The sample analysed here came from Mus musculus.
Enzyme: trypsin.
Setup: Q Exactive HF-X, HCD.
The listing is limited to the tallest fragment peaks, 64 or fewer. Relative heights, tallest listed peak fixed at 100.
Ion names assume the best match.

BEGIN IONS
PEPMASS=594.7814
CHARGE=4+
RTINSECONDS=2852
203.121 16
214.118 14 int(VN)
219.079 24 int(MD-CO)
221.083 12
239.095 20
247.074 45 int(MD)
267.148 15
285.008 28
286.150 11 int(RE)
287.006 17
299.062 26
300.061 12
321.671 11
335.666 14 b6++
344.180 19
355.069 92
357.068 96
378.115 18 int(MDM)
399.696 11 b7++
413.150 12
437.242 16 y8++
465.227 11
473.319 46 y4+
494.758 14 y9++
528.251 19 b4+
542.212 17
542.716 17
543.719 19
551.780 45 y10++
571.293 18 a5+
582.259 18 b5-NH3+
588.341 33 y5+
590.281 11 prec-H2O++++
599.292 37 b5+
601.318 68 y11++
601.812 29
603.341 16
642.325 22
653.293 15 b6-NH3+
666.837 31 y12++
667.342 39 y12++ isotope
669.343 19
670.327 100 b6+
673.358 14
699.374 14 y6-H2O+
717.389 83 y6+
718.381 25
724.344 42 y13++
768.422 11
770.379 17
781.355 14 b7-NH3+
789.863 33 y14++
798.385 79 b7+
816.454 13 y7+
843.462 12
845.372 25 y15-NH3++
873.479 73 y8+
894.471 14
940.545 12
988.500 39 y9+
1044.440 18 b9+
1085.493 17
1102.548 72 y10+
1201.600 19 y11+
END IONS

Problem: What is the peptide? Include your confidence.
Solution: NQREAAQMDMVNDGVEDLRGK - confident, 99%

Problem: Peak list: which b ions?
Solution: b4, b5, b6, b7 and b9.

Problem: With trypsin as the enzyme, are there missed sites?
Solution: 2; cleavage was missed after R3 and R19.

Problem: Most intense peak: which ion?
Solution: The peak at m/z 670.327 is the ion b6+, which here means the first 6 residues (NQREAA), charge 1+.

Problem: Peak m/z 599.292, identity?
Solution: The signal at m/z 599.292 corresponds to b5+, namely the first 5 residues (NQREA), charge 1+.